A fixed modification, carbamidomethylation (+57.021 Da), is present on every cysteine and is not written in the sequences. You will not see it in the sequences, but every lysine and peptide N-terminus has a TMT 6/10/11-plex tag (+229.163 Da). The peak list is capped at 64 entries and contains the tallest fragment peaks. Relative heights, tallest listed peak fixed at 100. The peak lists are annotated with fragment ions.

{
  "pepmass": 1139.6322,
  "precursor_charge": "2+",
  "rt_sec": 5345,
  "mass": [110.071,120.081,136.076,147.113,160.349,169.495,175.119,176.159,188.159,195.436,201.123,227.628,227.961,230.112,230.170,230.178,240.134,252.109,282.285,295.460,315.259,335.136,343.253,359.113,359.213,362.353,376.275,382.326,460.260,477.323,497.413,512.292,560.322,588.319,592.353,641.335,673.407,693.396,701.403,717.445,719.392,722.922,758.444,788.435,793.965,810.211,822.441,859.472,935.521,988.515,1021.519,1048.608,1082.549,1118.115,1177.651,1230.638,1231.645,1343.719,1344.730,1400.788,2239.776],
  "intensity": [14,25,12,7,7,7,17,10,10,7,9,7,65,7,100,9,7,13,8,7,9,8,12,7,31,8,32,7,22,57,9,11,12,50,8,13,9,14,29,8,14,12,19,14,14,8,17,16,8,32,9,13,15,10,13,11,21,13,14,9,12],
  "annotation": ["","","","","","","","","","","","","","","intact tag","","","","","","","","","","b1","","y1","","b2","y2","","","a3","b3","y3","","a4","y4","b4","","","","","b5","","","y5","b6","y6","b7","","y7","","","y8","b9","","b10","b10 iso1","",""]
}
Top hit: ETQLSAEIELLETDTK - 90%
Intensity explained: 52%
Backbone bonds with an ion: 15 of 15
Source protein: Adaptor protein complex 2, mu subunit, isoform A (AP-2mu, O62530)
Residues: 365-380
Taxon: Drosophila melanogaster
Observed mass: 2277.250 Da
Residues the ladder does not order: none

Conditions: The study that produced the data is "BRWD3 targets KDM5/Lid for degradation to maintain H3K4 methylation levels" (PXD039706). Species sampled: Drosophila melanogaster. The digest was prepared with trypsin. Measured on Orbitrap Fusion (HCD).